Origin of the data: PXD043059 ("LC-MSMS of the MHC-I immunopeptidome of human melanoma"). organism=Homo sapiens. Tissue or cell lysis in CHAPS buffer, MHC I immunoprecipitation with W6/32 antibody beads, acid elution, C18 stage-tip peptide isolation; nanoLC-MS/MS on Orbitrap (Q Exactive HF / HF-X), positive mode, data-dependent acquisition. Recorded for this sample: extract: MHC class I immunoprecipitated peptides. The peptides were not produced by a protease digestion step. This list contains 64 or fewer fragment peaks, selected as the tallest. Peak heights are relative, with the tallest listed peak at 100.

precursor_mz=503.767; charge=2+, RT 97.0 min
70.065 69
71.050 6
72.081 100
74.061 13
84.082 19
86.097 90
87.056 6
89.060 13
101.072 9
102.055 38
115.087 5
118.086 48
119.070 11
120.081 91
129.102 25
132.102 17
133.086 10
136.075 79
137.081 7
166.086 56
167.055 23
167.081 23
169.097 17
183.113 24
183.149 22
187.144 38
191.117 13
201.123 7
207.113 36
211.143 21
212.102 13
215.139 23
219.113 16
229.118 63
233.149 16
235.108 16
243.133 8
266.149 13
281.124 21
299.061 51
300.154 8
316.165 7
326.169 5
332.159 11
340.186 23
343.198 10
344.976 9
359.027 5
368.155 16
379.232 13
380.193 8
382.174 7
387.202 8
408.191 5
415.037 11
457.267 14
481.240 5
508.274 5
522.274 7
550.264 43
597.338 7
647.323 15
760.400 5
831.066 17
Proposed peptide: FAYPAPLEV (prob. 98%)
Modifications: none; Chemical formula: C50H71N9O13; Calculated mass: 1005.5171 Da; Matched intensity: 63%; Bonds covered: 6 of 8; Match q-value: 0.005; Taxon: Homo sapiens; Stretches of unproven order: F1-A2, P4-A5
Peak annotations: 118.086 -> y1; 457.267 -> y4; 219.113 -> b2; 382.174 -> b3; 550.264 -> b5; 647.323 -> b6; 760.400 -> b7; 229.118 -> y2-H2O; 191.117 -> a2; 522.274 -> a5; 169.097 -> PA internal; 183.149 -> PL-CO internal; 207.113 -> AY-CO internal; 211.143 -> PL internal; 215.139 -> LE-CO internal; 235.108 -> AY internal; 243.133 -> LE internal; 266.149 -> PAP internal; 332.159 -> AYP internal; 340.186 -> PLE internal; 379.232 -> PAPL internal; 508.274 -> PAPLE internal; 70.065 -> imm. P; 72.081 -> imm. V; 86.097 -> imm. L/I; 102.055 -> imm. E; 120.081 -> imm. F; 136.075 -> imm. Y; 137.081 -> imm. Y iso1